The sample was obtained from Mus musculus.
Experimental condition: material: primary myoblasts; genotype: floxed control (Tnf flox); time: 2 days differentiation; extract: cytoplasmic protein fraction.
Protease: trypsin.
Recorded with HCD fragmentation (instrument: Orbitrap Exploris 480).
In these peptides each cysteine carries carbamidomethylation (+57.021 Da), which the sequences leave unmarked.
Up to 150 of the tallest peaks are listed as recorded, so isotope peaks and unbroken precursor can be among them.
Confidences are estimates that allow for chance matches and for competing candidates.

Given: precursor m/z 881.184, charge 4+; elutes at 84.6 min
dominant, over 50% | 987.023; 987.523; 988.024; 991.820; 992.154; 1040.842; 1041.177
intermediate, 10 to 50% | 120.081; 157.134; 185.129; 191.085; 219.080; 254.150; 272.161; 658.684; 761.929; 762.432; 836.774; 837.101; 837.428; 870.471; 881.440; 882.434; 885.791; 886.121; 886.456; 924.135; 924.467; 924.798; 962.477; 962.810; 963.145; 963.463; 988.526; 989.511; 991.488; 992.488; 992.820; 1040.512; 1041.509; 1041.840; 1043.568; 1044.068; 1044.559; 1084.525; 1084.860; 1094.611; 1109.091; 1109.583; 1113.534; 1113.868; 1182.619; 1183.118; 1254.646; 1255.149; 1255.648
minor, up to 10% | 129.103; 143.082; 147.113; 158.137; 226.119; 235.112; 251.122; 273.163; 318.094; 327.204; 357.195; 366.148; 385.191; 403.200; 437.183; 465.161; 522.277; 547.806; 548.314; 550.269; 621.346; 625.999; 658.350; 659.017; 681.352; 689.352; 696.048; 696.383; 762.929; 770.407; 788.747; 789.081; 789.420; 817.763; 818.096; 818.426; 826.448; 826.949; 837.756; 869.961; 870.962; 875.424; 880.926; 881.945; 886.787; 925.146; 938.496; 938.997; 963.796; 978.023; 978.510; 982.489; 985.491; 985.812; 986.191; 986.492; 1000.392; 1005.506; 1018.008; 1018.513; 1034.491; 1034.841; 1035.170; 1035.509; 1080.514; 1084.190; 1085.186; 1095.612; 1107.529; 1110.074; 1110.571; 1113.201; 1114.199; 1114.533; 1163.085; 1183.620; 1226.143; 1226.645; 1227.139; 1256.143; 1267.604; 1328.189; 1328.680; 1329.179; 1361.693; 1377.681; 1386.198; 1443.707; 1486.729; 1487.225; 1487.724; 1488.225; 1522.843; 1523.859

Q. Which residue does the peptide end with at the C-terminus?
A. K, that is, lysine.

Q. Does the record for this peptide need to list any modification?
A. No, none to report.

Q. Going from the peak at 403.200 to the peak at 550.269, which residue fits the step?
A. Gap of 147.069 observed, consistent with residue mass 147.068 for phenylalanine (F).

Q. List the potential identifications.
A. ALSMFSDDFGSFMLPHSEPLAFPARPGGQGNIK
Reliability: 99%

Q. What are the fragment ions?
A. 120.081 -> F immonium, 129.103 -> y(1)-H2O, 147.113 -> y(1), 157.134 -> a(2), 158.137 -> a(2)+i, 185.129 -> b(2), 191.085 -> int(SM-CO), 219.080 -> int(SM), 254.150 -> b(3)-H2O, 272.161 -> b(3), 273.163 -> b(3)+i, 318.094 -> int(SDD), 366.148 -> int(SMF), 385.191 -> b(4)-H2O, 403.200 -> b(4), 465.161 -> int(FSDD), 522.277 -> a(5), 547.806 -> y(11)^2, 550.269 -> b(5), 621.346 -> y(12)^2, 625.999 -> y(18)^3, 658.350 -> y(19)^3, 658.684 -> y(19)^3+i, 659.017 -> y(19)^3+2i, 696.048 -> y(20)^3, 696.383 -> y(20)^3+i, 761.929 -> y(15)^2, 762.432 -> y(15)^2+i, 762.929 -> y(15)^2+2i, 770.407 -> y(8), 788.747 -> y(22)^3, 789.081 -> y(22)^3+i, 789.420 -> y(22)^3+2i, 817.763 -> y(23)^3, 818.096 -> y(23)^3+i, 818.426 -> y(23)^3+2i, 826.448 -> y(16)^2, 826.949 -> y(16)^2+i, 836.774 -> y(24)^3, 869.961 -> y(17)^2, 885.791 -> y(25)^3, 886.121 -> y(25)^3+i, 886.456 -> y(25)^3+2i, 886.787 -> y(25)^3+3i, 924.135 -> y(26)^3, 924.467 -> y(26)^3+i, 924.798 -> y(26)^3+2i, 938.496 -> y(18)^2, 938.997 -> y(18)^2+i, 962.477 -> y(27)^3, 962.810 -> y(27)^3+i, 963.145 -> y(27)^3+2i, 978.023 -> y(19)-H2O^2, 978.510 -> y(19)-NH3^2, 987.023 -> y(19)^2, 987.523 -> y(19)^2+i, 988.024 -> y(19)^2+2i, 988.526 -> y(19)^2+3i, 991.488 -> y(28)^3, 991.820 -> y(28)^3+i, 992.154 -> y(28)^3+2i, 992.488 -> y(28)^3+3i, 1040.512 -> y(29)^3, 1040.842 -> y(29)^3+i, 1041.177 -> y(29)^3+2i, 1041.509 -> y(29)^3+3i, 1043.568 -> y(20)^2, 1044.068 -> y(20)^2+i, 1084.190 -> y(30)^3, 1084.525 -> y(30)^3+i, 1084.860 -> y(30)^3+2i, 1085.186 -> y(30)^3+3i, 1094.611 -> y(11), 1095.612 -> y(11)+i, 1109.091 -> y(21)^2, 1113.201 -> y(31)^3, 1113.534 -> y(31)^3+i, 1113.868 -> y(31)^3+2i, 1114.199 -> y(31)^3+3i, 1182.619 -> y(22)^2, 1183.118 -> y(22)^2+i, 1183.620 -> y(22)^2+2i, 1226.143 -> y(23)^2, 1226.645 -> y(23)^2+i, 1227.139 -> y(23)^2+2i, 1254.646 -> y(24)^2, 1255.149 -> y(24)^2+i, 1255.648 -> y(24)^2+2i, 1256.143 -> y(24)^2+3i, 1328.189 -> y(25)^2, 1328.680 -> y(25)^2+i, 1329.179 -> y(25)^2+2i, 1486.729 -> y(28)^2, 1487.225 -> y(28)^2+i, 1487.724 -> y(28)^2+2i, 1488.225 -> y(28)^2+3i, 1522.843 -> y(15), 1523.859 -> y(15)+i